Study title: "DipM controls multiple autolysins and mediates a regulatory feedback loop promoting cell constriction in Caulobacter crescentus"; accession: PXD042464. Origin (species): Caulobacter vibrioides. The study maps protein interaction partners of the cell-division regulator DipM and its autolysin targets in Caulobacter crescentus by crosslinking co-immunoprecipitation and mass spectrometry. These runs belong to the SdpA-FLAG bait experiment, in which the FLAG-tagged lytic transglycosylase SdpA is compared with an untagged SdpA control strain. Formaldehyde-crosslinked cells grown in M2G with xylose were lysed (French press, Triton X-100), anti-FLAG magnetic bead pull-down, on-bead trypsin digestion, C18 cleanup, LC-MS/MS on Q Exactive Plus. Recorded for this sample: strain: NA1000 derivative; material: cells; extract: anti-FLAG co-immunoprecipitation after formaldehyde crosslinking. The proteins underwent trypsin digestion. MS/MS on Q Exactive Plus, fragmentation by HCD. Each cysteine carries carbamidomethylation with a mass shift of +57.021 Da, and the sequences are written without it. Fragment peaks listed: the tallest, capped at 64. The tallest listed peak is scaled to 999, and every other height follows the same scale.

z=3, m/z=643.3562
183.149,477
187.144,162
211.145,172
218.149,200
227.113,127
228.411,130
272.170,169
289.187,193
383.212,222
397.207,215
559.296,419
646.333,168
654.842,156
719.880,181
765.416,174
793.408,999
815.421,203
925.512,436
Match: SRPFAPHPLFASFIAAAK, 90%
PTMs: none
Theoretical neutral mass: 1927.0468 Da
Precursor error: -0.0 ppm
Cleavages seen: 6 of 17
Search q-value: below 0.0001
Protein match: CTP synthase (pyrG, B8GW64)
Measured neutral mass: 1927.047 Da
Order not fixed by the main ion series: S1-A5, P6-H7, P8-L9, F10-S12, F13-A15, A17-K18
Peak assignments: 218.149 [y2 +AK]; 289.187 [y3 +A]; 925.512 [y9]; 559.296 [b5]; 793.408 [b7 +PH]; 397.207 [b7++]; 654.842 [b12++]; 227.113 [b2-NH3]; 646.333 [b12-NH3++]; 765.416 [a7]; 183.149 [int. PL-CO]; 211.145 [int. PL]